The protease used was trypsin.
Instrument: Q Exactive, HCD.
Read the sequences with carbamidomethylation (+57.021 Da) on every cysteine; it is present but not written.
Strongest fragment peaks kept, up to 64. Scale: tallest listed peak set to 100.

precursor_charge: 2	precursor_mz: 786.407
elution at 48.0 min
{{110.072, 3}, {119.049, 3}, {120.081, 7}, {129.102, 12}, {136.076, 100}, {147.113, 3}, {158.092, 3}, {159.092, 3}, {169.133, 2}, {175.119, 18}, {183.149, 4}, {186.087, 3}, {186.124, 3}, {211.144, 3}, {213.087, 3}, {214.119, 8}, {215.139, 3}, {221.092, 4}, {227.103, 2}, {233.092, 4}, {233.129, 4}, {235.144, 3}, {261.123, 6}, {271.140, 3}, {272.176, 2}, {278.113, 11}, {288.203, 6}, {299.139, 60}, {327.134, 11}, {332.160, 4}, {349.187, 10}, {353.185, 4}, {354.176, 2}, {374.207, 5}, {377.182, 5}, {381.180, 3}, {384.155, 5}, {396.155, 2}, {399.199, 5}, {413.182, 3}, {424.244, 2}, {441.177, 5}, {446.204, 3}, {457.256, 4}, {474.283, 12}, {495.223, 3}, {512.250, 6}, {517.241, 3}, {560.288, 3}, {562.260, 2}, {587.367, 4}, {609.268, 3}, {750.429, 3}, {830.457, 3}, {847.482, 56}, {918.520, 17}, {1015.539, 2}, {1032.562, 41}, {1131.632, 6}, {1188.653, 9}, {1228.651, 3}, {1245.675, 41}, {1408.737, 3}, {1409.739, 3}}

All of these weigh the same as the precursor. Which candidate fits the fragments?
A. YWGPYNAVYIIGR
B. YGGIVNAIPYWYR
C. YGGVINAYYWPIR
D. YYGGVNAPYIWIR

D.

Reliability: secure
What each peak is: imm. Y = 136.076, y1-NH3 = 158.092, imm. W = 159.092, y1 = 175.119, int NA = 186.087, int VN-CO = 186.124, int VN = 214.119, int YG = 221.092, int PY-CO = 233.129, int PY = 261.123, int GVN = 271.140, int YGG = 278.113, y2 = 288.203, a2 = 299.139, b2 = 327.134, int APY = 332.160, int PYI = 374.207, int YGGV = 377.182, b3 = 384.155, a4 = 413.182, y6 2+ = 424.244, b4 = 441.177, int NAPY = 446.204, y3-NH3 = 457.256, y3 = 474.283, int PYIW = 560.288, y4 = 587.367, y5 = 750.429, y6-NH3 = 830.457, y6 = 847.482, y7 = 918.520, y8-NH3 = 1015.539, y8 = 1032.562, y9 = 1131.632, y10 = 1188.653, y11-NH3 = 1228.651, y11 = 1245.675, y12 = 1408.737, y12 13C = 1409.739